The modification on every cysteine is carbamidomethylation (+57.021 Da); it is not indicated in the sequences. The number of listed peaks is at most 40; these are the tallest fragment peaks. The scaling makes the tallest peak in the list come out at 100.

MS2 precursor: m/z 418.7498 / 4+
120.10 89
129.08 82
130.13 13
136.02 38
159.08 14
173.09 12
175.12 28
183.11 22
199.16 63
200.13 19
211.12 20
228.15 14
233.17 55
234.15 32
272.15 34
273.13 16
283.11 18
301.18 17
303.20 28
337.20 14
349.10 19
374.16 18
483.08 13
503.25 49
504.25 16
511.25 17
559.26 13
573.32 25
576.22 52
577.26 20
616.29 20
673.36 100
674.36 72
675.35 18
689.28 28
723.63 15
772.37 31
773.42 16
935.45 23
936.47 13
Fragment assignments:
  175.12 y1
  303.20 y2
  503.25 y4
  616.29 y5
  673.36 y6
  337.20 y6²⁺
  772.37 y7
  935.45 y8
  573.32 y10²⁺
  723.63 y13²⁺
  199.16 a2
  136.02 Y immonium
  504.25 y4 iso1
  773.42 y7 iso1
  936.47 y8 iso1
First choice: IIN[Deamidated]GKPLYVGLAEKR - confident, 99%
Monoisotopic mass: 1670.9719 Da; Error: -1.1 ppm; Matched intensity: 40%; Backbone bonds with an ion: 9 of 14; Order not fixed by the main ion series: N3-K5, P6-L7, A12-E13

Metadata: Organism of origin: Plasmodium berghei anka. Fragment masses are of low resolution, good to about 0.5 m/z.